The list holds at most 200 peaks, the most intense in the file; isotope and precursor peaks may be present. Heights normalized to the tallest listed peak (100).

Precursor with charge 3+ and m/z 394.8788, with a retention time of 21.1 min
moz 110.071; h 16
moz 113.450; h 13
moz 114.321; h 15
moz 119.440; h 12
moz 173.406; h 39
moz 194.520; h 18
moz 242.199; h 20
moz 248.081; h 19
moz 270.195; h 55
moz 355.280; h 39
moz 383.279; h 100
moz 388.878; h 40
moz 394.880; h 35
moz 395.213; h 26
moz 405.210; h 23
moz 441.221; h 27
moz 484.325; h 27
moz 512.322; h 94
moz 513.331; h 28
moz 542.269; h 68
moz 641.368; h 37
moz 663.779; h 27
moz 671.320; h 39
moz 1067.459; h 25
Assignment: RLIEETERH
Posterior probability: 99%
Also possible: none found
Chemical formula: C49H83N17O17; Backbone bonds with an ion: 5 of 8; Neutral mass: 1181.615 Da; Residues the ladder does not order: R1-L2, E7-H9
Peak labels: [(110.071, "Imm-H"), (242.199, "a2"), (270.195, "b2"), (355.280, "a3"), (383.279, "b3"), (388.878, "p-H2O+++"), (394.880, "p+++"), (395.213, "p+++ isotope"), (441.221, "y3"), (484.325, "a4"), (512.322, "b4"), (542.269, "y4"), (641.368, "b5"), (671.320, "y5")]

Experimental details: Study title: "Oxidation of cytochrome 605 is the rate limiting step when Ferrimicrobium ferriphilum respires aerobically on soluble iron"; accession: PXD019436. Sampled organism(s): Ferrimicrobium acidiphilum DSM 19497. Sample details: strain: DSM 19497; material: cells. The enzyme used for digestion was trypsin. MS instrument: Orbitrap Fusion | fragmentation: HCD.